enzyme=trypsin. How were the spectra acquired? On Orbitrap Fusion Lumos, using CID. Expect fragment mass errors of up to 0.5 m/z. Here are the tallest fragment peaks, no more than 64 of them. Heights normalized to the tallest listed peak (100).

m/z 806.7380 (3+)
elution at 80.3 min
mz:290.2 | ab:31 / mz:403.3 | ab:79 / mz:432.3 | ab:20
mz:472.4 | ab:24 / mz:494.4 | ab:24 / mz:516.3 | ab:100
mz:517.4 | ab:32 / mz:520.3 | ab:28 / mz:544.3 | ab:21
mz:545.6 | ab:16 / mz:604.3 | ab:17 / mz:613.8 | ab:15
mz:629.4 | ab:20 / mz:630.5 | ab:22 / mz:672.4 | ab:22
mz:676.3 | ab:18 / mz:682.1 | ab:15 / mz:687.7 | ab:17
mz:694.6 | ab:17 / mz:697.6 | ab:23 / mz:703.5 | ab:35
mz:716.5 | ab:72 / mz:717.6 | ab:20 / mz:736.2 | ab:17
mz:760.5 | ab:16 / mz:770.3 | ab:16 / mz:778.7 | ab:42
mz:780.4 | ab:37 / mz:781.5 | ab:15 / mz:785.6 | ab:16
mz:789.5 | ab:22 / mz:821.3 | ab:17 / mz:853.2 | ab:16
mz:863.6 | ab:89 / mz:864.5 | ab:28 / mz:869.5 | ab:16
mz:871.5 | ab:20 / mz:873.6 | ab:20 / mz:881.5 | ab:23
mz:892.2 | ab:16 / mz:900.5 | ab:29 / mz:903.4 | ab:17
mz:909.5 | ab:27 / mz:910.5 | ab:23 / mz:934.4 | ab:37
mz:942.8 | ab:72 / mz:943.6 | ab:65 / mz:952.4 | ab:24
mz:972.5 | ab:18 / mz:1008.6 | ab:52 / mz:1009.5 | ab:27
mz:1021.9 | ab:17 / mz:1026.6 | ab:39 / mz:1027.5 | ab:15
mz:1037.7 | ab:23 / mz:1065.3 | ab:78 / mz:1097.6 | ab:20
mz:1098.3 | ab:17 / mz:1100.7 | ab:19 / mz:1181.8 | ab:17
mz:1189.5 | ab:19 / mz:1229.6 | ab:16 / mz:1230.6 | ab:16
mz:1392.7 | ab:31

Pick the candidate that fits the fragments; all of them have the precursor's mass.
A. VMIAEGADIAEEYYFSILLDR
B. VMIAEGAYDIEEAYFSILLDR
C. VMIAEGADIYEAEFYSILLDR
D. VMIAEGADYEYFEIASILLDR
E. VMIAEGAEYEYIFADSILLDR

Answer: A
Match counts for b and y ions: 18 for A, 16 for B, 14 for C, 11 for D and 10 for E.

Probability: 0.99
What each peak is: y2 = 290.2, y3 = 403.3, y4 = 516.3, y5 = 629.4, y6 = 716.5, y7 = 863.6, y7++ = 432.3, y8 = 1026.6, y9 = 1189.5, y15++ = 909.5, b5 = 544.3, b7 = 672.4, b9 = 900.5, b11 = 1100.7, b12 = 1229.6, b13 = 1392.7, b14++ = 778.7, b18++ = 1008.6, b19++ = 1065.3, y4 iso1 = 517.4, y6 iso1 = 717.6, y7 iso1 = 864.5, y8 iso1 = 1027.5